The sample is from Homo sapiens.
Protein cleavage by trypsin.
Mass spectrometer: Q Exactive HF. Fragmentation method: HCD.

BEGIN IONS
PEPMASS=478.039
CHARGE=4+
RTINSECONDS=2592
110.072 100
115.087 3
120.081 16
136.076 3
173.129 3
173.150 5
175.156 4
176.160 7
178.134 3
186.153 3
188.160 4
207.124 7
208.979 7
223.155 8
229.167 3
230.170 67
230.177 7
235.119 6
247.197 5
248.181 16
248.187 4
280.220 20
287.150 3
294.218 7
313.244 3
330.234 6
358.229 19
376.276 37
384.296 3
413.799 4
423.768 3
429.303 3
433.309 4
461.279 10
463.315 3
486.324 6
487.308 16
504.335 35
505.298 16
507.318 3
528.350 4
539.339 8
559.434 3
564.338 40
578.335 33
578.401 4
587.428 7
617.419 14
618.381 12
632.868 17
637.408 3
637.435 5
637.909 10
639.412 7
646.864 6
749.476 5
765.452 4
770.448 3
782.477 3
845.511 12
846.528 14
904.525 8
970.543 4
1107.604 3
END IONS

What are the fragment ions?
* 376.276 = y1 +K(+229.16)
* 504.335 = y2 +Q
* 617.419 = y3 +I
* 358.229 = b1 +(+229.16)-Q
* 505.298 = b2 +F
* 618.381 = b3 +L
* 765.452 = b4 +F
* 461.279 = b5^2+ +R
* 578.335 = b7^2+ +PH
* 646.864 = b8^2+ +H
* 486.324 = y2-H2O
* 487.308 = y2-NH3
* 564.338 = y7-NH3^2+
* 904.525 = b5-NH3
* 330.234 = a1
* 207.124 = internal PH-CO
* 235.119 = internal PH
* 110.072 = imm. H
* 120.081 = imm. F
* 230.170 = whole tag

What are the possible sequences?
(+229.16)-QFLFRPHHIQK(+229.16)
Confidence in the match: 0.99

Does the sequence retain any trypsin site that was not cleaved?
No site was missed.